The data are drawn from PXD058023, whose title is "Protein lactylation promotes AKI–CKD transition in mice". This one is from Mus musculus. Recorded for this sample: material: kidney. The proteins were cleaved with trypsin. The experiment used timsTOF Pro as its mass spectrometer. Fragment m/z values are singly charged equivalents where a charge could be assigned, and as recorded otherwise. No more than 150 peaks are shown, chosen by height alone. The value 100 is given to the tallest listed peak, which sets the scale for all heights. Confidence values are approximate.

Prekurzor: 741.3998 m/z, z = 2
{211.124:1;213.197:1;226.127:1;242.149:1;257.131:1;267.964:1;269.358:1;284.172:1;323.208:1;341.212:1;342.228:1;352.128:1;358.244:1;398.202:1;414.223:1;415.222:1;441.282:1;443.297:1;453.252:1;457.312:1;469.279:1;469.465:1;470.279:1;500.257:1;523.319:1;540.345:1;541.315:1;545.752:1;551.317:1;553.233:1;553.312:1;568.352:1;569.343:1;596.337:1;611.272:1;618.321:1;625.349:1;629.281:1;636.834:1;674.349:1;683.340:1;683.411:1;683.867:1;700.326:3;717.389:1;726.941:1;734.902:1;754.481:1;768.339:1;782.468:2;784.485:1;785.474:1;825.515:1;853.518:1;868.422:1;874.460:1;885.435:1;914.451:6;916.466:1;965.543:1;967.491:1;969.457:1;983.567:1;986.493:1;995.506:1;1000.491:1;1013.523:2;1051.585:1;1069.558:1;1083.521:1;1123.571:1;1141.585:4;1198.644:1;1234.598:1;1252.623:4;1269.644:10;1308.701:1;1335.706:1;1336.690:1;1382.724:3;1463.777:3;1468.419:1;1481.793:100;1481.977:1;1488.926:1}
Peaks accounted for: 284.172 = y2; 629.281 = y5; 700.326 = y6; 914.451 = y7; 1013.523 = y8; 1141.585 = y9; 1269.644 = y10; 1382.724 = y11; 341.212 = b3; 469.279 = b4; 568.352 = b5; 782.468 = b6; 853.518 = b7; 1198.644 = b10; 1335.706 = b11; 611.272 = y5-H2O; 995.506 = y8-H2O; 1123.571 = y9-H2O; 1252.623 = y10-NH3; 683.340 = y11-NH3(2+); 323.208 = b3-H2O; 551.317 = b5-NH3; 965.543 = b8-NH3; 1051.585 = b9-H2O; 441.282 = a4; 540.345 = a5; 754.481 = a6; 825.515 = a7; 1481.793 = p
Candidate sequences:
- VLQQVK(+86.04)AESEHK, 90%
Mods: hydroxyisobutyrylation on K6
Elemental formula: C64H108N18O22
Monoisotopic mass: 1480.7886 Da
Precursor error: -2.4 ppm
Intensity explained: 86%
Bonds covered: 9 of 11
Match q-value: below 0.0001
Source protein: Myosin-10 (Myh10, Q61879)
Species: Mus musculus
Residues whose order the peaks leave open: E8-E10